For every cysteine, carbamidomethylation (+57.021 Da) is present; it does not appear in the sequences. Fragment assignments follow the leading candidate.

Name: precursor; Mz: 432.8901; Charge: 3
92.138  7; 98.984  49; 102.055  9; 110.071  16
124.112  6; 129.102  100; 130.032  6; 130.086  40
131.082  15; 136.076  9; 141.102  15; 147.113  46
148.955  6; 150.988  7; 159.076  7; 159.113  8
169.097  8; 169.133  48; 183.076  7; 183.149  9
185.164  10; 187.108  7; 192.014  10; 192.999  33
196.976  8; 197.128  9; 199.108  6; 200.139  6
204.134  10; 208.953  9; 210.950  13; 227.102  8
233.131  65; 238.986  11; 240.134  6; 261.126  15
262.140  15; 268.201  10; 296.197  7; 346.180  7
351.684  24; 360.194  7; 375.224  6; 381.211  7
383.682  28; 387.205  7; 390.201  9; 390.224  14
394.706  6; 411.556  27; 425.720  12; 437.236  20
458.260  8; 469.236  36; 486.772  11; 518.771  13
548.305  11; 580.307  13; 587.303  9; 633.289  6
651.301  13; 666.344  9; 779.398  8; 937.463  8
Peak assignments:
* 147.11 = y1 +K
* 262.14 = y2 +D
* 375.22 = y3 +L
* 651.30 = y5 +EM[Oxidation]
* 779.40 = y6 +K
* 390.20 = y6++
* 425.72 = y7++ +A
* 937.46 = y8 +S
* 469.24 = y8++
* 518.77 = y9++ +V
* 346.18 = y9+++
* 261.13 = b2 +M[Oxidation]L
* 360.19 = b3 +V
* 129.10 = y1-H2O
* 130.09 = y1-NH3
* 458.26 = y4-CH4SO
* 587.30 = y5-CH4SO
* 633.29 = y5-H2O
* 437.24 = y8-CH4SO++
* 486.77 = y9-CH4SO++
* 197.13 = b2-CH4SO
* 296.20 = b3-CH4SO
* 233.13 = a2
* 411.56 = precursor-CH4SO+++
* 102.06 = imm. E
Proposed sequence: M[Oxidation]LVSAKEM[Oxidation]LDK
Certainty: 99%
Theoretical neutral mass: 1295.6465 Da
Share of listed intensity explained: 51%
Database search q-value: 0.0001
Source protein: Fructose-1,6-bisphosphate aldolase, class II (fba, C7G5D8)
Protein positions: 1-11
Taxon: Roseburia intestinalis
Neutral mass: 1295.648 Da
Order not shown by the fragments: M1-L2, E7-M8

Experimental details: The sample was taken from Roseburia intestinalis L1-82. Sample conditions: strain: L1-82; genome: PRJNA30005; medium: YCFA with 0.5% glucose; time: mid-exponential phase. The protein sample was treated with trypsin for digestion. Run on Q Exactive, fragmented with HCD.